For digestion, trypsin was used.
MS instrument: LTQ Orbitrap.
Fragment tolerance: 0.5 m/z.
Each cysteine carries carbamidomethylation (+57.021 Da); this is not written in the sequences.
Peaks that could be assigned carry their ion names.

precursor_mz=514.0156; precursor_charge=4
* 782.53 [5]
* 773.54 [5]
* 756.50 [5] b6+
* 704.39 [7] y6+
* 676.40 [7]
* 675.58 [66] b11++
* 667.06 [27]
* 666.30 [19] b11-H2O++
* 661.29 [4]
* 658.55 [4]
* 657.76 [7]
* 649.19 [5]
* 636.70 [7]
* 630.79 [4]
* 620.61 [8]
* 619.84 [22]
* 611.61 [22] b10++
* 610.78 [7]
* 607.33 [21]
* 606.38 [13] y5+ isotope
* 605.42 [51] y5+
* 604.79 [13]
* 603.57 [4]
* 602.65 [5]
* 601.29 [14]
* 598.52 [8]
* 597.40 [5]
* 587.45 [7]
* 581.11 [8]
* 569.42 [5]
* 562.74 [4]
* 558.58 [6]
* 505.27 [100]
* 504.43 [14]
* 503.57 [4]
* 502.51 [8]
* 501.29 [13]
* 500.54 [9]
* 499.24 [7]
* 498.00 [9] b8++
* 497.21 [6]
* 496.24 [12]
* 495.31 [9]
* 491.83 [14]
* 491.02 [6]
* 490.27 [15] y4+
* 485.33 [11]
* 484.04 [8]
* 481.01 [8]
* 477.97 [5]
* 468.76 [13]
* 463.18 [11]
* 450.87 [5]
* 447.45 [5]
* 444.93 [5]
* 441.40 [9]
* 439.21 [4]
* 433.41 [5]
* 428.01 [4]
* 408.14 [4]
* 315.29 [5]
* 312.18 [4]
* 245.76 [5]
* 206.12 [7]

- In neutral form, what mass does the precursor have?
  2052.033 Da, found by subtracting 1.00728 from the m/z and multiplying the difference by 4.

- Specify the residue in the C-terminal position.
  Residue: lysine (K).

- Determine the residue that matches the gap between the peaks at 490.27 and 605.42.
  The gap amounts to 115.15; the matching residue is aspartate (D) at residue mass 115.03.

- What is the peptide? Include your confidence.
  DLDK(+6)YDHTINQVDSLHK(+6)
Confidence: confident, 99%

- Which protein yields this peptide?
  Protein SSO1 (SSO1, P32867), residues 46 to 62.